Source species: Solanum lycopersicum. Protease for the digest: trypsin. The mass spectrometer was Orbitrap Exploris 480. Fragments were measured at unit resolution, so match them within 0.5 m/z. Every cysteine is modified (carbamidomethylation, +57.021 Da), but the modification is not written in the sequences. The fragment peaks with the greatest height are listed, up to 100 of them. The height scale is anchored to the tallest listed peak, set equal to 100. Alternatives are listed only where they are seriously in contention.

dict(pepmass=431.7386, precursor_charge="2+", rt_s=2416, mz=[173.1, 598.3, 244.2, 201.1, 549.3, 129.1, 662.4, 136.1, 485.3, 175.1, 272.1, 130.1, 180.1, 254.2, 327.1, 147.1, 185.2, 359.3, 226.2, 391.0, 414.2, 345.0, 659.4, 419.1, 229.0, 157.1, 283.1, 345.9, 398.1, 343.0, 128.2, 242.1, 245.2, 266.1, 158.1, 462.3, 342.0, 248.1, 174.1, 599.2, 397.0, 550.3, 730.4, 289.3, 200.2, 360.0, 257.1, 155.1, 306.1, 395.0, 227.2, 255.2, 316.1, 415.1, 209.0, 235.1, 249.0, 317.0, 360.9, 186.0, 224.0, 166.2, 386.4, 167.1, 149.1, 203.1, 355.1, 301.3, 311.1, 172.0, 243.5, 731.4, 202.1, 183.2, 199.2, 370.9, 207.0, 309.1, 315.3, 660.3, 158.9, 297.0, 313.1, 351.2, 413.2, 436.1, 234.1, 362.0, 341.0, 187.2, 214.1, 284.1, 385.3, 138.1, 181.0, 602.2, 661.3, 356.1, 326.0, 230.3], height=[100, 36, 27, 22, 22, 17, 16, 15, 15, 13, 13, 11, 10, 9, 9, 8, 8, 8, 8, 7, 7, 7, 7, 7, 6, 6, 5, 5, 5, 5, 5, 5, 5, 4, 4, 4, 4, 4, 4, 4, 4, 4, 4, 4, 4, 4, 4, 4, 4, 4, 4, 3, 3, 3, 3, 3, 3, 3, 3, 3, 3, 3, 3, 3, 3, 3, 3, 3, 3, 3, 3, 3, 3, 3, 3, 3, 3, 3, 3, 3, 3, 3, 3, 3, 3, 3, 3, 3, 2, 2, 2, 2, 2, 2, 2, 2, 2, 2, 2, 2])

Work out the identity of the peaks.
147.1 y1 +K, 244.2 y2 +P, 462.3 y4 +AM[Oxidation], 549.3 y5 +S, 662.4 y6 +I, 201.1 b2 +TV, 129.1 y1-18, 226.2 y2-18, 183.2 b2-18, 173.1 a2, 550.3 y5 isotope

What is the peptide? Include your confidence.
* TVISAM[Oxidation]PK - 99%

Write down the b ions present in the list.
b2.

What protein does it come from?
16 kDa subunit of oxygen evolving system of photosystem II (PsbQ, Q672Q6), residues 172 to 179.